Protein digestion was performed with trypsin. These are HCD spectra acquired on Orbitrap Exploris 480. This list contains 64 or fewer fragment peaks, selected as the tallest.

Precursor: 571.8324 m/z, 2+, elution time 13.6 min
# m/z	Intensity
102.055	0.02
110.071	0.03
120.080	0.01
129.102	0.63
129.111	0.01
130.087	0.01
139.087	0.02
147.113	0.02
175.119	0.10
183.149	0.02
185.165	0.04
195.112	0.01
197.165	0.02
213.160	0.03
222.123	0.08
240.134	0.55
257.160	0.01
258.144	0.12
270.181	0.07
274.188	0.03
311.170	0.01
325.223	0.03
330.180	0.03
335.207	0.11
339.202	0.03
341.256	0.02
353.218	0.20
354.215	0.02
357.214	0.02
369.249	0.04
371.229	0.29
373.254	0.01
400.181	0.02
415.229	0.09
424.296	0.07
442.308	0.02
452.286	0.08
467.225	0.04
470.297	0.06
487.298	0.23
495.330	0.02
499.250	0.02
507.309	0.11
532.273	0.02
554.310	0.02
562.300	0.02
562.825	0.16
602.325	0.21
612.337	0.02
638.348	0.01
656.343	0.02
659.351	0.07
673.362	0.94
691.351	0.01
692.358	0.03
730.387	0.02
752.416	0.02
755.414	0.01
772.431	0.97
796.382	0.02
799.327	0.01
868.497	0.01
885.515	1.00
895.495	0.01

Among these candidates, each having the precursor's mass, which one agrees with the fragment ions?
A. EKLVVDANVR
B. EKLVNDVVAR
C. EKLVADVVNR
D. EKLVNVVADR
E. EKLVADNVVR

E

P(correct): 99%
Assigned peaks: 102.055 [a1] | 175.119 [y1] | 185.165 [internal-LV-CO] | 213.160 [internal-LV] | 240.134 [b2-H2O] | 257.160 [y2-NH3] | 258.144 [b2] | 274.188 [y2] | 341.256 [internal-KLV] | 353.218 [b3-H2O] | 371.229 [b3] | 373.254 [y3] | 400.181 [internal-VADN] | 452.286 [b4-H2O] | 470.297 [b4] | 487.298 [y4] | 507.309 [y9 2+] | 562.825 [precursor-H2O 2+] | 602.325 [y5] | 638.348 [b6-H2O] | 673.362 [y6] | 772.431 [y7] | 885.515 [y8]
Probably mixed in: KKPPMEDSAAPFPNGK, 3+, precursor 571.96. Ions: 147.113 [y1] | 415.229 [y4] | 562.300 [y5] | 659.351 [y6] | 730.387 [y7]